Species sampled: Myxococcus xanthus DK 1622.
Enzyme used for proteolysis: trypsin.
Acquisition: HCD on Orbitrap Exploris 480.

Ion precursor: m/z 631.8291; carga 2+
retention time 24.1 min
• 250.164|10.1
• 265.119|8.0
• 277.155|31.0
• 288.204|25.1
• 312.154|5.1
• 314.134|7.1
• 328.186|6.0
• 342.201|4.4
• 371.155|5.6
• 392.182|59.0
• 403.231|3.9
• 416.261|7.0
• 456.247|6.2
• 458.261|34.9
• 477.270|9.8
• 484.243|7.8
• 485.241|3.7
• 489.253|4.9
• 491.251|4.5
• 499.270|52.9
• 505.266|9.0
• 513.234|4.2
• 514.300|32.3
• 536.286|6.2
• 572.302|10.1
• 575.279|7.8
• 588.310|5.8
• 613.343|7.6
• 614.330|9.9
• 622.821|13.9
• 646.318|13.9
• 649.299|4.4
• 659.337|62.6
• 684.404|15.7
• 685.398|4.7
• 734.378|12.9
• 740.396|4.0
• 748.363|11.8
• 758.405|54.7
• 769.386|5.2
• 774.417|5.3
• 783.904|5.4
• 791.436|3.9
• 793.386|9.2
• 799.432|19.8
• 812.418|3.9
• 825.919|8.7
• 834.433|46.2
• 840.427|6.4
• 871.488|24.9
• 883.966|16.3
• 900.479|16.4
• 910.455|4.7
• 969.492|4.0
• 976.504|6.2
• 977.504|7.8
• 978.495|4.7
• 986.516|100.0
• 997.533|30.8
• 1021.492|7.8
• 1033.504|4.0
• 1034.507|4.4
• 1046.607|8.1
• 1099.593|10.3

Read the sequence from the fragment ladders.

Precursor (2+) at m/z 631.8291: neutral mass 1261.644 Da.

Stepping through the y ions from the C-terminus, beginning from water plus a proton (19.018):
y? 458.261: +439.243 = an unassigned stretch
y? 572.302: +114.041 = N
y? 659.337: +87.035 = S
y? 758.405: +99.068 = V
y? 871.488: +113.083 = L/I
y? 986.516: +115.028 = D
y? 1099.593: +113.077 = L/I
What remains between the final y ion and the whole peptide (MH+)? 163.06 = Y

b ions, from the N-terminus, starting at a proton (1.007):
b2 277.155: +276.148 = perhaps L/I + Y (order unknown)
b3 392.182: +115.027 = D
b4 505.266: +113.084 = L/I

Result: YLDLVSN<gap 439.243>, incomplete where a mass is shown. Each L may be isoleucine.

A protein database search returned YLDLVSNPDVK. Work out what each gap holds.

PDVK weighs 439.243, for the gap of 439.243.
Whole peptide: calculated 1261.655 Da, measured 1261.644.

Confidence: high, 90%
Annotation: 458.261 (y(4)), 572.302 (y(5)), 659.337 (y(6)), 758.405 (y(7)), 871.488 (y(8)), 986.516 (y(9)), 1099.593 (y(10)), 277.155 (b(2)), 392.182 (b(3)), 505.266 (b(4)), 740.396 (y(7)-H2O), 969.492 (y(9)-NH3), 477.270 (a(4)), 312.154 (internal-PDV), 328.186 (internal-DLV), 342.201 (internal-LDL)